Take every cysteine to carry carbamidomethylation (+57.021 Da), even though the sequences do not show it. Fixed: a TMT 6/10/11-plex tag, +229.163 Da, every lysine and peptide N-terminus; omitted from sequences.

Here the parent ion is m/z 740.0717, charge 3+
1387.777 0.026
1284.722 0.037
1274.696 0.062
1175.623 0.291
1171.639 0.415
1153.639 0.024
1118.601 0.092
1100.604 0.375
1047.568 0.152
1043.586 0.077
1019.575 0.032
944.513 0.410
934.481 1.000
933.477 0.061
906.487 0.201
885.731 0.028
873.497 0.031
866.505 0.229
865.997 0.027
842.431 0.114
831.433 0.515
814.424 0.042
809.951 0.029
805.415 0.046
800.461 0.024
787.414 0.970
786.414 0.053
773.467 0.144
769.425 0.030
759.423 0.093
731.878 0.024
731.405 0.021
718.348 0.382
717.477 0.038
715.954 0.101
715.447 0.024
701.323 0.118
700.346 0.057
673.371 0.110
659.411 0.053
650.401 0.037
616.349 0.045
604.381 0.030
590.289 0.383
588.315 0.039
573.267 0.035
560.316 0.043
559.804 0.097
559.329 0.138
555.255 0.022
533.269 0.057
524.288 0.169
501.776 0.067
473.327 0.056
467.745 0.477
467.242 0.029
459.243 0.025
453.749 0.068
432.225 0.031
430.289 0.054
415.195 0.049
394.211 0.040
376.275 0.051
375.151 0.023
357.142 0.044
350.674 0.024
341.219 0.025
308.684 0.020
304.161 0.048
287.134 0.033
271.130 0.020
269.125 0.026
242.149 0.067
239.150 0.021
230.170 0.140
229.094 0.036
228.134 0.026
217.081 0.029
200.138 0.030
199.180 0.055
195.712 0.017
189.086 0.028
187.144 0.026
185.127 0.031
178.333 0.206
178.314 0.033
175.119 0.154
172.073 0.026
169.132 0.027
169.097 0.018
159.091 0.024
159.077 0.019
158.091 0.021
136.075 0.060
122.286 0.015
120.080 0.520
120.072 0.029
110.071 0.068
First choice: SLEGGNFIAGVLIQGTQER (confidence 0.99)
Mods: only the fixed ones; Protein's organism: Homo sapiens; Residues whose order the peaks leave open: S1-L2, T16-Q17
Peaks accounted for:
m/z 175.119: y1+
m/z 304.161: y2+
m/z 533.269: y4+
m/z 590.289: y5+
m/z 718.348: y6+
m/z 831.433: y7+
m/z 944.513: y8+
m/z 1043.586: y9+
m/z 1100.604: y10+
m/z 1171.639: y11+
m/z 1284.722: y12+
m/z 430.289: b2+
m/z 559.329: b3+
m/z 616.349: b4+
m/z 673.371: b5+
m/z 787.414: b6+
m/z 934.481: b7+
m/z 1047.568: b8+
m/z 1118.601: b9+
m/z 1175.623: b10+
m/z 1274.696: b11+
m/z 1387.777: b12+
m/z 158.091: y1-NH3+
m/z 287.134: y2-NH3+
m/z 415.195: y3-NH3+
m/z 573.267: y5-NH3+
m/z 701.323: y6-NH3+
m/z 350.674: y6-H2O++
m/z 1153.639: y11-H2O+
m/z 759.423: a6+
m/z 906.487: a7+
m/z 1019.575: a8+
m/z 159.077: int. GT
m/z 172.073: int. GN
m/z 185.127: int. IA
m/z 228.134: int. AGV
m/z 229.094: int. GGN
m/z 242.149: int. IQ
m/z 341.219: int. IAGV
m/z 432.225: int. GNFI
m/z 120.080: immonium F
m/z 230.170: intact tag

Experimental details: This sample is of Homo sapiens origin. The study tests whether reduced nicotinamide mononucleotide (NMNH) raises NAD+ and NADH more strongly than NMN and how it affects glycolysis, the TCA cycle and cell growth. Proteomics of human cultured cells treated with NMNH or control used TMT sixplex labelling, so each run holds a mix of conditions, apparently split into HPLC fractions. Proteins extracted in 8 M urea, reduced, alkylated, trypsin digested 14 h, TMT sixplex labelled, pooled, desalted, HPLC fractionated; nano-LC-MS/MS on Orbitrap Fusion Lumos in data-dependent acquisition. Experimental condition: material: cultured cells. The proteins underwent trypsin digestion. Mass spectrometer Orbitrap Fusion Lumos, fragmentation HCD.